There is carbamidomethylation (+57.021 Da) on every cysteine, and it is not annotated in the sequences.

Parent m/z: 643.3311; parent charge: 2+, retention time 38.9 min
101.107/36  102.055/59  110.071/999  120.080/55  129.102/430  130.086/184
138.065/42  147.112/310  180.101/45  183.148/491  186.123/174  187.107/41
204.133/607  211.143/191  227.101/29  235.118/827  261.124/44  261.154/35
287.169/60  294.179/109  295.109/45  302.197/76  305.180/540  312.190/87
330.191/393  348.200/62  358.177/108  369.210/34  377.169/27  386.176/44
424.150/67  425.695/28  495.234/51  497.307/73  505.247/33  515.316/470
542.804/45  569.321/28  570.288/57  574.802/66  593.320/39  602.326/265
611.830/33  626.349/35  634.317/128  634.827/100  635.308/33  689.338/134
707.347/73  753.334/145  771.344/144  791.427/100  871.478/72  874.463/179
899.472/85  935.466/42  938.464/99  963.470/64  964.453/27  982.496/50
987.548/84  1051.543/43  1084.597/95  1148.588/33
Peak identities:
- 147.11: y1
- 204.13: y2
- 305.18: y3
- 515.32: y5
- 791.43: y7
- 938.46: y8
- 1051.54: y9
- 1148.59: y10
- 574.80: y10++
- 235.12: b2
- 348.20: b3
- 495.23: b4
- 771.34: b6
- 386.18: b6++
- 129.10: y1-H2O
- 130.09: y1-NH3
- 186.12: y2-H2O
- 187.11: y2-NH3
- 287.17: y3-H2O
- 497.31: y5-H2O
- 626.35: y6-H2O
- 874.46: y8-CH4SO
- 987.55: y9-CH4SO
- 1084.60: y10-CH4SO
- 542.80: y10-CH4SO++
- 330.19: b3-H2O
- 707.35: b6-CH4SO
- 753.33: b6-H2O
- 377.17: b6-H2O++
- 425.70: b7-H2O++
- 963.47: b8-H2O
- 183.15: internal-PI-CO
- 211.14: internal-PI
- 227.10: internal-EP
- 261.12: internal-IM[Oxidation]
- 294.18: internal-PLT-H2O
- 295.11: internal-M[Oxidation]F
- 312.19: internal-PLT
- 358.18: internal-PIM[Oxidation]
- 369.21: internal-PLTG
- 424.15: internal-M[Oxidation]FE
- 505.25: internal-PIM[Oxidation]F
- 101.11: imm K
- 102.06: imm E
- 110.07: imm H
- 120.08: imm F
Peptide: HPIM[Oxidation]FEPLTGK [99%]
Theoretical neutral mass: 1284.6536 Da
Mass error: -4.7 ppm
Share of listed intensity explained: 86%
Bonds covered: 8 of 10
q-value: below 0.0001
Taxon: Nitrospira moscoviensis
Measured neutral mass: 1284.648 Da
Order taken from the database: F5-E6, P7-L8

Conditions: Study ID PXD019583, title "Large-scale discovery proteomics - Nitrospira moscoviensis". This sample is of Nitrospira moscoviensis origin. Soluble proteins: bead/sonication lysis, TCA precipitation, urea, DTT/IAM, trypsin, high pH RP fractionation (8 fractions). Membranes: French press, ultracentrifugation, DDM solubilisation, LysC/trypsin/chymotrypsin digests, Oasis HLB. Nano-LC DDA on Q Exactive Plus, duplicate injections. Sample conditions: run type: fraction series; strain: M-1; genome: NZ_CP011801.1; material: cells; medium: NOB mineral salts medium with nitrite; setting: membrane bioreactor, steady state; extract: soluble protein fraction, high pH reversed-phase fractionated; fraction: high pH fraction 6. The peptides result from digestion with trypsin.